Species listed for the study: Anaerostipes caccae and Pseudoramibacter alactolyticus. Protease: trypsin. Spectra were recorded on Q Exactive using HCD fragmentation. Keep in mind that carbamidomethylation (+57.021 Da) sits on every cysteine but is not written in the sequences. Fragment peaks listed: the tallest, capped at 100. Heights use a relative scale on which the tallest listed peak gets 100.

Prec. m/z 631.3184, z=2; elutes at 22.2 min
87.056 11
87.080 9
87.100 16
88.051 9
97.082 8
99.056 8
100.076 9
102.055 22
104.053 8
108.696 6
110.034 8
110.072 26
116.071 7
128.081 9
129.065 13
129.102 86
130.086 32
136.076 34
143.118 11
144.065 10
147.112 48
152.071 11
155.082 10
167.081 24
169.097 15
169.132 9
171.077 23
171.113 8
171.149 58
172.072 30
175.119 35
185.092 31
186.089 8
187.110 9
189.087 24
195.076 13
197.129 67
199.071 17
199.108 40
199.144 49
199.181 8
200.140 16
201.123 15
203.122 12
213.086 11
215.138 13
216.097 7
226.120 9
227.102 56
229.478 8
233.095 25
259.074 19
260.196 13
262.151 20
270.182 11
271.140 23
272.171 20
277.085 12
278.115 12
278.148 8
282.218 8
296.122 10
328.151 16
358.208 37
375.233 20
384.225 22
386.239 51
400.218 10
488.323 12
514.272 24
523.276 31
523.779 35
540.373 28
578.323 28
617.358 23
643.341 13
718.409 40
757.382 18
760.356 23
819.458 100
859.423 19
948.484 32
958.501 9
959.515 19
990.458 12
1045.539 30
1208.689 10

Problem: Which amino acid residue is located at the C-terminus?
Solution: R = arginine.

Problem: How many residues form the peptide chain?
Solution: 11 residues in total.

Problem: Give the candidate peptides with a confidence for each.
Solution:
1. ESPETTEILSR: firm, 99%

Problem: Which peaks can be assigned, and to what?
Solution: 175.119 y1, 262.151 y2, 375.233 y3, 488.323 y4, 617.358 y5, 718.409 y6, 819.458 y7, 948.484 y8, 1045.539 y9, 523.276 y9^2+, 358.208 y3-NH3, 514.272 y9-H2O^2+, 199.071 b2-H2O, 296.122 b3-H2O, 102.055 a1, 189.087 a2, 328.151 int(PET), 523.779 y9^2+ isotope